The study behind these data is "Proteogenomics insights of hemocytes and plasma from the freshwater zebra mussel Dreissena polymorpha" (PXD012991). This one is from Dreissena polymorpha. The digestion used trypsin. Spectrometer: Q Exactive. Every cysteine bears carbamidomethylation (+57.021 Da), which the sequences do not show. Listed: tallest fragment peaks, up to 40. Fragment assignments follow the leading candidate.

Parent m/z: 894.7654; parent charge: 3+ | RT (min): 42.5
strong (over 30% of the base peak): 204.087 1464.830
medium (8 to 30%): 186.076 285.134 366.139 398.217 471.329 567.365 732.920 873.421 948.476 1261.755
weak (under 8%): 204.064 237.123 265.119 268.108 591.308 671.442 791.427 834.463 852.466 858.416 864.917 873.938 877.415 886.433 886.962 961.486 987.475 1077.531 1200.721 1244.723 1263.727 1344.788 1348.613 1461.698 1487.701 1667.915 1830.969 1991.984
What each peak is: ox HexNAc-H2O at 186.076 | ox HexNAc at 204.087 | a2 at 237.123 | b2 at 265.119 | ox HexHexNAc at 366.139 | y4 at 471.329 | b5 at 591.308 | y6 at 671.442 | Y1^2+ at 732.920 | b7 at 791.427 | Y2^2+ at 834.463 | Y5^2+ at 1077.531 | Y0 at 1261.755 | Y1 at 1464.830 | Y2 at 1667.915 | Y4 at 1991.984
Peptide matches:
1) TYVNITVPVKK with an N-glycan of about 1420 Da, composition not settled, taking the precursor as the M+1 isotope peak - very likely
Observed mass: 2681.274 Da